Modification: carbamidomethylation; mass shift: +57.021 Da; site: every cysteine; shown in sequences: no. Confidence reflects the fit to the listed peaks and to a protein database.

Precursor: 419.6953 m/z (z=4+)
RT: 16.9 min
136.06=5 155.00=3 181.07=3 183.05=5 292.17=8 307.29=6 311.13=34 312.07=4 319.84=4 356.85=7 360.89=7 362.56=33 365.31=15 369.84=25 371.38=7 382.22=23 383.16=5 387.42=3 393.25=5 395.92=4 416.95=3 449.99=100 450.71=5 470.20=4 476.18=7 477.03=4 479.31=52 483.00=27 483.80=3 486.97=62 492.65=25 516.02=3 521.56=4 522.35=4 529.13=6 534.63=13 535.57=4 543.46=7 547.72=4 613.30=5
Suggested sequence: EAQVYQSEKHDADR (confident, 99%)
PTMs: none | Theoretical neutral mass: 1674.7598 Da | Bond coverage: 6 of 13 | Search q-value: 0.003 | From protein: Centrosomal protein of 170 kDa (Cep170, Q6A065) | Protein positions: 676-689 | Observed mass: 1674.752 Da
Annotated peaks: 136.06 is Y immonium; 183.05 is b2-H2O; 311.13 is b3-H2O; 362.56 is y9³⁺; 449.99 is y11³⁺; 476.18 is y4; 479.31 is y8²⁺; 492.65 is y12³⁺; 534.63 is y9-H2O²⁺ or y9-NH3²⁺; 543.46 is y9²⁺; 613.30 is y5

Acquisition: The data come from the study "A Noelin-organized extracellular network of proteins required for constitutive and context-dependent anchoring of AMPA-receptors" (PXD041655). Organisms in this study: Mus musculus and Rattus norvegicus. Sample details: method: Orbitrap Elite, nanoLC-MS/MS, CID top-10, positive; genotype: wild type; treatment: affinity purification with anti-GluA1-4 antibody mix. Digested with trypsin. The data were collected using CID fragmentation. Fragment masses are of low resolution, good to about 0.5 m/z.